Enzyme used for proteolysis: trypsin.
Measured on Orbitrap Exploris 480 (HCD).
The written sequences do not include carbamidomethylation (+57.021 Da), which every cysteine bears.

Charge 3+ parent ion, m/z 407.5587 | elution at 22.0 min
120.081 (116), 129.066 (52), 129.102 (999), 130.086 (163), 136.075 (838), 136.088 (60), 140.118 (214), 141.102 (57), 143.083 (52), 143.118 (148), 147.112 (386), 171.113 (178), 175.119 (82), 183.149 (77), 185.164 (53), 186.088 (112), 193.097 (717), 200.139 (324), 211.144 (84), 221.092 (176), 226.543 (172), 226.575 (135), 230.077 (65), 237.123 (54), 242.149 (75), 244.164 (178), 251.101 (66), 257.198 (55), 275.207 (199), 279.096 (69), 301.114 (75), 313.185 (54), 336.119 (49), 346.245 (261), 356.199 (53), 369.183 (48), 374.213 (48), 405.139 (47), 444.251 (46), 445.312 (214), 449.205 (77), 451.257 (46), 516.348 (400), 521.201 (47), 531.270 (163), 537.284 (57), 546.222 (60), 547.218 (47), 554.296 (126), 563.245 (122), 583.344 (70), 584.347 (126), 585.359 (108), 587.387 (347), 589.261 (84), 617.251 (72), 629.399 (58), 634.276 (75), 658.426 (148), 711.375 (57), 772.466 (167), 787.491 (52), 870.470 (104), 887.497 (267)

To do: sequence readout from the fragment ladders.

Since the precursor at m/z 407.5587 has charge 3+, its neutral mass is 1219.654 Da.

In the y series, reading runs from the C-terminus and begins at water plus a proton (19.018):
y1 147.112: +128.094 = K
y2 275.207: +128.095 = K
y3 346.245: +71.038 = A
y4 445.312: +99.067 = V
y5 516.348: +71.036 = A
y6 587.387: +71.039 = A
y7 658.426: +71.039 = A
y8 772.466: +114.040 = N
y9 887.497: +115.031 = D
Last y ion to MH+: 333.16 = maybe F + W; order not shown

The b-ion series, read from the N-terminus, with a start of 1.007 (one proton):
b2 171.113: +170.106 = maybe A + V, or G + L/I; order not shown
b4 449.205: +278.092 = maybe D + Y, or F + M, or M + M(+15.99); order not shown
b5 563.245: +114.040 = N

Between the cleavages of b 171.113 and y 887.497, by the precursor mass: 163.06 = Y

Combined: [170.106]YDNAAAVAKK. These steps give only the mass of each gap.

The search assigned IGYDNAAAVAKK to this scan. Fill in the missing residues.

170.106: IG, 170.106 by calculation
Total: 1219.656 Da calculated, 1219.654 Da from the precursor.

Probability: 0.99
Fragment annotation:
y1 147.112
y2 275.207
y3 346.245
y4 445.312
y5 516.348
y6 587.387
y7 658.426
y8 772.466
y9 887.497
y9++ 444.251
y11++ 554.296
b2 171.113
b4 449.205
b5 563.245
y1-H2O 129.102
y1-NH3 130.086
y2-H2O 257.198
y9-NH3 870.470
b5-NH3 546.222
b6-NH3 617.251
a2 143.118
internal AA 143.083
internal NA 186.088
internal GY-CO 193.097
internal AK 200.139
internal GY 221.092
internal DN 230.077
internal AAV 242.149
internal YD-CO 251.101
internal YD 279.096
internal DNA 301.114
internal AAAV 313.185
internal GYD 336.119
immonium Y 136.075